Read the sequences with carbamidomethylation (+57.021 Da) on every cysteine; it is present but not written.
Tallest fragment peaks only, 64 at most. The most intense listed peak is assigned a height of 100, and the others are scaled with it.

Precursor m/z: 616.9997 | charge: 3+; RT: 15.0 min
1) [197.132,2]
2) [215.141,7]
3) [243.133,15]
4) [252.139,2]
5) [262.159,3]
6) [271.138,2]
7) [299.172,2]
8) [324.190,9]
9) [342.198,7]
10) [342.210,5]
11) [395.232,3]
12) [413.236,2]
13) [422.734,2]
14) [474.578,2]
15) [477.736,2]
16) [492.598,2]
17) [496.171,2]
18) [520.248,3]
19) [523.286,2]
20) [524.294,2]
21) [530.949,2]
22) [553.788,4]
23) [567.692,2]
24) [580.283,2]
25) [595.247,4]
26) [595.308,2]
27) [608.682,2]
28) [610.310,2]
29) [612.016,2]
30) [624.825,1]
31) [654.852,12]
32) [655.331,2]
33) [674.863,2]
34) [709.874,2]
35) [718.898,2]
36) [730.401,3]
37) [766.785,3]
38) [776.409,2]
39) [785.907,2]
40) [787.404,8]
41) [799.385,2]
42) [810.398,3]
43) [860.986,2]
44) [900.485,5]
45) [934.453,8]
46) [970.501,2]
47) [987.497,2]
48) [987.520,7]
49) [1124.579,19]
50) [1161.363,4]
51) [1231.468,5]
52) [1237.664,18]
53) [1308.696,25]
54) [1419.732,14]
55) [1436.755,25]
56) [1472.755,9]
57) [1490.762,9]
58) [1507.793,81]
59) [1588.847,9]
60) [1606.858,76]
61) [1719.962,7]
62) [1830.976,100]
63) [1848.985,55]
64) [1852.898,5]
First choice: ELVAQAIHSLSGRPENK
Assignment confidence: 99%
Calculated mass: 1847.9854 Da | Intensity explained: 69% | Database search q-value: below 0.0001 | Taxon: Akkermansia muciniphila | Order taken from the database: S11-P14, N16-K17
Peak identities:
* 787.404 = y7
* 900.485 = y8
* 987.520 = y9
* 1124.579 = y10
* 1237.664 = y11
* 1308.696 = y12
* 654.852 = y12²⁺
* 1436.755 = y13
* 1507.793 = y14
* 1606.858 = y15
* 1719.962 = y16
* 243.133 = b2
* 342.198 = b3
* 413.236 = b4
* 730.401 = b14²⁺
* 1588.847 = b15
* 970.501 = y9-NH3
* 553.788 = y10-H2O²⁺
* 1419.732 = y13-NH3
* 709.874 = y13-H2O²⁺
* 1490.762 = y14-NH3
* 324.190 = b3-H2O
* 395.232 = b4-H2O
* 523.286 = b5-H2O
* 595.308 = b6-NH3
* 422.734 = b8-H2O²⁺
* 215.141 = a2
* 1848.985 = prec
* 271.138 = internal AQA
* 299.172 = internal VAQ

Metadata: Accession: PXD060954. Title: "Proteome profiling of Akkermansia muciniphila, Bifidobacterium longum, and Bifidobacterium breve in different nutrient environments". Taxonomy: Akkermansia muciniphila ATCC BAA-835. Recorded for this sample: strain: ATCC BAA-835; treatment: monoculture; medium: BHI base medium; material: cell pellet; time: 24 h. enzyme=trypsin. Acquisition instrument: timsTOF Pro.